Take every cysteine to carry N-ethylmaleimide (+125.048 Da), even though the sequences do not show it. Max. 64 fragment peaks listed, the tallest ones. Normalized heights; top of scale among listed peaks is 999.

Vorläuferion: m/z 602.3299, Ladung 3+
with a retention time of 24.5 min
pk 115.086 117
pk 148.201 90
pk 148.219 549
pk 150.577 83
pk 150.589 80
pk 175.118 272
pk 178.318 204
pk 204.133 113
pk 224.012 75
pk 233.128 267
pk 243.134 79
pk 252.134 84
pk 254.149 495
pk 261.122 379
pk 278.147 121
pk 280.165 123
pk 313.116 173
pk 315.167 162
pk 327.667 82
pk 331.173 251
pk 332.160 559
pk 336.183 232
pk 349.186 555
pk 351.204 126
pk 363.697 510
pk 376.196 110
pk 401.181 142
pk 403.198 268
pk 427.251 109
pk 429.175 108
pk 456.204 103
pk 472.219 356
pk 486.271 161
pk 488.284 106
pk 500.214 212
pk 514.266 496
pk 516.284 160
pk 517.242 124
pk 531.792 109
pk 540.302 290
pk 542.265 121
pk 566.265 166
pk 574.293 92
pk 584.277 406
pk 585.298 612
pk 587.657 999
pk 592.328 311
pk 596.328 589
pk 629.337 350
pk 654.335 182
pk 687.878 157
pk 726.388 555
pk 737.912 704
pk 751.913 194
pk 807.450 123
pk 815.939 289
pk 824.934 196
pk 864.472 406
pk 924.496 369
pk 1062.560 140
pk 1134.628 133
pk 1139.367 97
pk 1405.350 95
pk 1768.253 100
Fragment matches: y1 = 175.118; y5 = 629.337; y6 = 726.388; y6++ = 363.697; y8 = 924.496; y10 = 1134.628; y13++ = 737.912; b3 = 331.173; b6++ = 336.183; b10++ = 540.302; b13++ = 687.878; b14++ = 751.913; b15++ = 815.939; y14-NH3++ = 807.450; b6-NH3 = 654.335; b6-NH3++ = 327.667; b7-NH3++ = 376.196; b8-NH3 = 864.472; b10-NH3 = 1062.560; b10-NH3++ = 531.792; precursor-H2O+++ = 596.328
Top hit: SSRPSRPLPTPPTQQR 99%
Calculated mass: 1803.9704 Da
Backbone bonds with an ion: 8 of 15
Precursor neutral mass: 1803.968 Da

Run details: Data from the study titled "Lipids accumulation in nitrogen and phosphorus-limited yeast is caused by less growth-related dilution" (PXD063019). The study's record names Yarrowia lipolytica and Rhodotorula toruloides. Digest: trypsin. For these spectra the fragmentation method was HCD.